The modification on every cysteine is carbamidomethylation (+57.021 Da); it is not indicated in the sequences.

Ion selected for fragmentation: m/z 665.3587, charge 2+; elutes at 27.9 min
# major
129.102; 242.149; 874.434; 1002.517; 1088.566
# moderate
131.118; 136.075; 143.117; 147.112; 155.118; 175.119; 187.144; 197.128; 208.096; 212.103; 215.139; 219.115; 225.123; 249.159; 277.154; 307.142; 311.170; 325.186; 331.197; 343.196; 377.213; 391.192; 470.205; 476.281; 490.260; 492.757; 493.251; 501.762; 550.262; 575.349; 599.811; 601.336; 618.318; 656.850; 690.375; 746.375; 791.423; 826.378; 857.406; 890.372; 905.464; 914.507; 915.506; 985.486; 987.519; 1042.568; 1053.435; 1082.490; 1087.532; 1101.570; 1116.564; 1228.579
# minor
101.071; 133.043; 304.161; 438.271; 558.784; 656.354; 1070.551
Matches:
* IQTLQQQVSER	99%
Modifications: none
Precursor mass error: -1.5 ppm
Cleavages seen: 9 of 10
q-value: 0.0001
Measured neutral mass: 1328.703 Da
Residues whose order the peaks leave open: I1-Q2
What each peak is: 101.071 imm. Q | 175.119 y1 | 225.123 b2-NH3 | 242.149 b2 | 304.161 y2 | 325.186 b3-H2O | 343.196 b3 | 391.192 y3 | 438.271 b4-H2O | 490.260 y4 | 599.811 y10-H2O++ | 618.318 y5 | 656.354 prec-H2O++ | 656.850 prec-NH3++ | 746.375 y6 | 857.406 y7-NH3 | 874.434 y7 | 987.519 y8 | 1070.551 y9-H2O | 1088.566 y9

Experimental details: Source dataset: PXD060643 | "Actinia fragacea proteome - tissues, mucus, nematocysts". Species: Actinia fragacea. Experimental condition: material: nematocysts; extract: SDT buffer protein extract, trypsin digest. The enzyme used for digestion was trypsin. Instrument = Q Exactive HF.